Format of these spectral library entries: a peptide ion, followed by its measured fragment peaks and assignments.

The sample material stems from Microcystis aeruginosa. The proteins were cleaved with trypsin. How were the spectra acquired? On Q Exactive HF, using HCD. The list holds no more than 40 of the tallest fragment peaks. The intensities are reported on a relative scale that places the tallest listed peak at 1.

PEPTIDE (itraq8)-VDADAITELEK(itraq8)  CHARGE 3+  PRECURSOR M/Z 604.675
102.055 ... 0.34 imm E
136.076 ... 0.25
139.086 ... 0.16
141.093 ... 0.29
143.100 ... 0.41
145.100 ... 0.22
145.109 ... 0.34
147.109 ... 0.35
149.116 ... 0.16
161.111 ... 0.17
175.119 ... 0.40
201.183 ... 0.94
203.103 ... 0.19
203.184 ... 0.48
205.190 ... 0.25
215.139 ... 0.14
219.193 ... 0.68
221.194 ... 0.34
223.200 ... 0.19
231.097 ... 0.26
268.143 ... 0.18
305.208 ... 0.40 intact tag
376.245 ... 0.24
404.278 ... 0.41 b1
418.293 ... 0.22
420.237 ... 0.19
451.315 ... 1.00 y1
489.331 ... 0.16
494.271 ... 0.30
501.342 ... 0.16
519.305 ... 0.33 b2
522.351 ... 0.19
562.350 ... 0.15 a3
572.307 ... 0.44
580.357 ... 0.30 y2
693.449 ... 0.16
705.368 ... 0.76 b4
776.405 ... 0.80 b5
839.404 ... 0.23
889.494 ... 0.14 b6
Match confidence: almost certain

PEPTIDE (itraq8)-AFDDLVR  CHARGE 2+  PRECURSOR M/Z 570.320
112.087 ... 0.12 imm R-17
136.076 ... 0.10
139.087 ... 0.08
141.093 ... 0.09
143.100 ... 0.14
145.100 ... 0.13
145.110 ... 0.12
147.109 ... 0.13
158.092 ... 0.22 y1-17
159.104 ... 0.08
161.110 ... 0.09
163.111 ... 0.10
175.119 ... 1.00 y1
201.183 ... 0.48
203.184 ... 0.19
205.190 ... 0.14
219.193 ... 0.20
221.194 ... 0.08
257.160 ... 0.11 y2-17
259.092 ... 0.09
271.176 ... 0.08
304.225 ... 0.08
305.209 ... 0.11
376.245 ... 0.24 b1
378.128 ... 0.08 internal-FDD
387.271 ... 0.44 y3
451.317 ... 0.12
468.273 ... 0.14
502.298 ... 0.31 y4
638.344 ... 0.10 b3
671.317 ... 0.10
753.367 ... 0.32 b4
764.393 ... 0.10 y6
834.379 ... 0.21
835.426 ... 0.44
836.445 ... 0.27
866.447 ... 0.08 b5
995.532 ... 0.09
996.518 ... 0.08
997.523 ... 0.09
Match confidence: highly likely

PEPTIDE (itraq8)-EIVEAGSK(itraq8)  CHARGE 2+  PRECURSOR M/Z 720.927
139.087 ... 0.10
141.093 ... 0.17
141.102 ... 0.09
143.100 ... 0.33
145.100 ... 0.15
145.109 ... 0.25
147.109 ... 0.31
149.116 ... 0.10
159.104 ... 0.12
160.088 ... 0.26
161.110 ... 0.10
162.095 ... 0.10
163.098 ... 0.31
163.111 ... 0.08
166.102 ... 0.16
184.096 ... 0.09
188.110 ... 0.09
201.183 ... 0.95
203.183 ... 0.36
205.190 ... 0.21
219.193 ... 0.55
221.194 ... 0.20
223.201 ... 0.10
302.152 ... 0.11
305.210 ... 0.17 intact tag
406.257 ... 0.10 a1
434.252 ... 1.00 b1
451.315 ... 0.16 y1
519.342 ... 0.11 a2
520.337 ... 0.13 y2-18
537.336 ... 0.08
547.336 ... 0.39 b2
548.367 ... 0.12
646.404 ... 0.21 b3
648.398 ... 0.08 y4-18
711.921 ... 0.09 precursor-18^2
775.448 ... 0.18 b4
777.438 ... 0.08 y5-18
1118.634 ... 0.13
1136.646 ... 0.11
Match confidence: almost certain